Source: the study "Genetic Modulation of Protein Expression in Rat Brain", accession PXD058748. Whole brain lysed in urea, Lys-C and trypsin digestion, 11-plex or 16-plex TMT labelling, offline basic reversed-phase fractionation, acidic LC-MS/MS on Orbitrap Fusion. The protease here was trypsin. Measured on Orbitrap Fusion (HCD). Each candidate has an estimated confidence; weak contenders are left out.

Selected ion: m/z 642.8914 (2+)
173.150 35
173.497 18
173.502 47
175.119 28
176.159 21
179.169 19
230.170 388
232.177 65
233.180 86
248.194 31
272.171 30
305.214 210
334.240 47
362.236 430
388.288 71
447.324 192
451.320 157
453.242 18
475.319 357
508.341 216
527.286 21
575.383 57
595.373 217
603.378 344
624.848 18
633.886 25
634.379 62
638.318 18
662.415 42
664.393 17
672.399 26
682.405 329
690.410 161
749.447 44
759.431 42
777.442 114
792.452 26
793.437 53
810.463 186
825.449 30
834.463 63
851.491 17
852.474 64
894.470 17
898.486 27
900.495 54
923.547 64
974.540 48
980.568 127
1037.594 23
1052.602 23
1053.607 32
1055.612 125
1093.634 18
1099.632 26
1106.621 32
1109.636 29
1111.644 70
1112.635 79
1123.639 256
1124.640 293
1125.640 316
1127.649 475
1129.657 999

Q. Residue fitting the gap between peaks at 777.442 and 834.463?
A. The gap is 57.021, which matches glycine (G), residue mass 57.021.

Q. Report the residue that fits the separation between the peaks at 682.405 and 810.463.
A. The gap amounts to 128.058; the matching residue is glutamine (Q) at residue mass 128.059.

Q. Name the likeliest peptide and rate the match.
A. [TMTpro]-GIQSSGK[TMTpro]
Reliability: 85%
Other possibilities: [TMTpro]-GLQSSGK[TMTpro] (confidence 15%)

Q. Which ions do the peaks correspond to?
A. {"305.214": "tag ion", "334.240": "a1", "362.236": "b1", "447.324": "a2", "451.320": "y1", "475.319": "b2", "508.341": "y2", "575.383": "a3", "595.373": "y3", "603.378": "b3", "633.886": "parent-H2O^2+", "634.379": "parent-NH3^2+", "662.415": "a4", "664.393": "y4-H2O", "672.399": "b4-H2O", "682.405": "y4", "690.410": "b4", "749.447": "a5", "759.431": "b5-H2O", "777.442": "b5", "792.452": "y5-H2O", "793.437": "y5-NH3", "810.463": "y5", "834.463": "b6", "923.547": "y6"}

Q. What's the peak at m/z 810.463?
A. Peak at m/z 810.463, assigned y5: the last 5 residues (QSSGK), charge 1+.